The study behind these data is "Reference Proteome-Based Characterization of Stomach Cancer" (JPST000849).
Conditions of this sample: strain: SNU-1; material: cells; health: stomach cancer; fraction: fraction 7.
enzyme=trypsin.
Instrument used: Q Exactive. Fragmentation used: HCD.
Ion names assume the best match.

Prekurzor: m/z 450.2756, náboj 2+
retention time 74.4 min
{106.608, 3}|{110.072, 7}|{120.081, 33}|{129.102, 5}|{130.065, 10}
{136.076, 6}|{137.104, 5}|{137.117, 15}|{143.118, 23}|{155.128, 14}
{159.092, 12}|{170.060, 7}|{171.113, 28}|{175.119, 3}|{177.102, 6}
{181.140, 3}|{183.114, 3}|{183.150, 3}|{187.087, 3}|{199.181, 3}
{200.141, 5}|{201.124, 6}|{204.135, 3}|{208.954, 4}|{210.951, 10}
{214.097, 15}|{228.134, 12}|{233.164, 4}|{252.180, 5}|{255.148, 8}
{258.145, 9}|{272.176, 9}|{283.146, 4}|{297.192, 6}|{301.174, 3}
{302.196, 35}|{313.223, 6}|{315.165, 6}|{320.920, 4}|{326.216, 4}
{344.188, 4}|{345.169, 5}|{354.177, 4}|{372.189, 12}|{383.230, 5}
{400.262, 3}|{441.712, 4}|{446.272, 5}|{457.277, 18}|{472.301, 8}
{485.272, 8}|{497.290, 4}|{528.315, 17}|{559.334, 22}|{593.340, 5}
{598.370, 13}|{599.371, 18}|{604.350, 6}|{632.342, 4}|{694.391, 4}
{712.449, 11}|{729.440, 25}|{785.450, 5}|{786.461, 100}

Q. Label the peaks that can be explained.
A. y1 at 155.128 | y2 at 302.196 | y4 at 472.301 | y5 at 559.334 | y7 at 729.440 | y8 at 786.461 | b2 at 171.113 | b3 at 228.134 | b6 at 485.272 | y1-18 at 137.117 | a2 at 143.118 | a3 at 200.141 | a6 at 457.277 | IS-18 internal at 183.114 | IS internal at 201.124 | GIS internal at 258.145 | GGIS internal at 315.165 | imm. F at 120.081

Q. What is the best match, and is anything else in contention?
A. IGGISGIFK(+8)
Confidence: secure

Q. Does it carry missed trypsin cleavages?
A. The peptide contains none.

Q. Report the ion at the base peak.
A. m/z 786.461 is identified as y8, representing the last 8 residues (GGISGIFK), charge 1+.

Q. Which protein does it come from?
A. Lariat debranching enzyme (DBR1, Q9UK59), residues 120 to 128.

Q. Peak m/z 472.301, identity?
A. The ion at m/z 472.301 is y4, corresponding to the last 4 residues (GIFK), charge 1+.